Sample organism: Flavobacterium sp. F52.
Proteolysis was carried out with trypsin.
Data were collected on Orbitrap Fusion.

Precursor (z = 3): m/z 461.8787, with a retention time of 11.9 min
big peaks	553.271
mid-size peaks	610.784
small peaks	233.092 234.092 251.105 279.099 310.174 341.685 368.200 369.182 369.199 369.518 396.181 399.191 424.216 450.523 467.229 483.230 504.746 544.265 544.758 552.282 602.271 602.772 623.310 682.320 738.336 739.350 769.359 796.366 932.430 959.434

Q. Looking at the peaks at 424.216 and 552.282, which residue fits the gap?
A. The step is 128.066; glutamine (Q) has residue mass 128.059 and matches it.

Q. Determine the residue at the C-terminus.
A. Lysine (K)

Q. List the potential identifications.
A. YDPNRDAQGGYK
Match probability: 99%

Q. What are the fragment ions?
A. 251.11 a2; 279.10 b2; 310.17 y2; 368.20 internal PNR; 369.18 y10+++; 424.22 y4; 483.23 internal DPNR; 504.75 y9++; 544.27 y10-H2O++; 544.76 y10-NH3++; 552.28 y5; 553.27 y10++; 602.27 y11-NH3++; 602.77 y11-NH3++ isotope; 610.78 y11++; 623.31 y6; 682.32 internal PNRDAQ; 738.34 y7